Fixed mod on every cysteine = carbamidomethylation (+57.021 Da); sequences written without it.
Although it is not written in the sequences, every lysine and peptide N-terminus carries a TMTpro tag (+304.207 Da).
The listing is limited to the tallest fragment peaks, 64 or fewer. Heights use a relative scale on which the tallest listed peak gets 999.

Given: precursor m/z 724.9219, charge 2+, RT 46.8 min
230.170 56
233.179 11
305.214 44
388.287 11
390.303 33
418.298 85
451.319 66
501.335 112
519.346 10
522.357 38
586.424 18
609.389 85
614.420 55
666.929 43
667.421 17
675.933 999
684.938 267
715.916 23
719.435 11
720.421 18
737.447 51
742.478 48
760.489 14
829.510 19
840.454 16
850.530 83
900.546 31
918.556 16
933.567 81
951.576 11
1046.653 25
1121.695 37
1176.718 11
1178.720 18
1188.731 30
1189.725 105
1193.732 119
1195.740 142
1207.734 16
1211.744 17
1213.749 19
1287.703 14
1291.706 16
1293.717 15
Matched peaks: y1 451.319, y2 522.357, y3 609.389, y4 737.447, y5 850.530, b1 418.298, b4 840.454, y4-H2O 719.435, y4-NH3 720.421, y6-H3PO4 933.567, b2-H3PO4 501.335, b3-H3PO4 614.420, b4-H3PO4 742.478, b5-H3PO4 829.510, b6-H3PO4 900.546, a1 390.303, precursor-H3PO4++ 675.933, precursor-H2O++ 715.916, tag ion 305.214
Candidates, best first:
1. LT(+79.97)LQSAK (high)
PTMs: phosphorylation on T2; Mass error: -0.3 ppm; Backbone bonds with an ion: 6 of 6; Source protein: Merlin (NF2, P35240); Protein positions: 580-586

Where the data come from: Sample origin: Homo sapiens. Recorded for this sample: run type: fraction series; extract: Fe-NTA phosphopeptide enrichment; fraction: 7. Proteolysis: trypsin. Precursors were fragmented using HCD; instrument: Orbitrap Ascend.